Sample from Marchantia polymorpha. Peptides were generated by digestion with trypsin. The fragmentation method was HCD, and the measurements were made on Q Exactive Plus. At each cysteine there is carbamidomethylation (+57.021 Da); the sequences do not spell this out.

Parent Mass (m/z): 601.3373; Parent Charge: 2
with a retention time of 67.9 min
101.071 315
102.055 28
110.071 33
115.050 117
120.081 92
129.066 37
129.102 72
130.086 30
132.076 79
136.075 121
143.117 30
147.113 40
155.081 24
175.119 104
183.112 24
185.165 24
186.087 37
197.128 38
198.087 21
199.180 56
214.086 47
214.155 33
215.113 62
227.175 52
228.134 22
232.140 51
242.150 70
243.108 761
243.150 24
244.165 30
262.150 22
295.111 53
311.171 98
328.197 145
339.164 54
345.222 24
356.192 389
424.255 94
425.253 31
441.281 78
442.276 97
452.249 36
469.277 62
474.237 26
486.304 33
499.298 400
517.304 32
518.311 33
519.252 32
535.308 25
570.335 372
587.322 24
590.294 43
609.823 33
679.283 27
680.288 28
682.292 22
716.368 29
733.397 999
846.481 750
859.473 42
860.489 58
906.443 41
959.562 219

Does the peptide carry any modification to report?
Nope.

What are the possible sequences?
GGQIIYAGPLGR
Probability: 99%

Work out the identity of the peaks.
* 175.119 = y1+
* 232.140 = y2+
* 345.222 = y3+
* 442.276 = y4+
* 499.298 = y5+
* 570.335 = y6+
* 733.397 = y7+
* 846.481 = y8+
* 959.562 = y9+
* 115.050 = b2+
* 243.108 = b3+
* 356.192 = b4+
* 469.277 = b5+
* 328.197 = y3-NH3+
* 425.253 = y4-NH3+
* 716.368 = y7-NH3+
* 339.164 = b4-NH3+
* 452.249 = b5-NH3+
* 215.113 = a3+
* 441.281 = a5+
* 129.066 = int. AG
* 155.081 = int. GP
* 186.087 = int. GQ
* 199.180 = int. II-CO
* 214.155 = int. QI-CO
* 227.175 = int. II
* 242.150 = int. QI
* 101.071 = immonium Q
* 136.075 = immonium Y

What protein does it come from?
ABC transporter domain-containing protein (Mp_4g06670, A0AAF6B743), residues 1128 to 1139; the same sequence is also encoded elsewhere (other genes: 1).

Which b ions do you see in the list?
b2, b3, b4 and b5.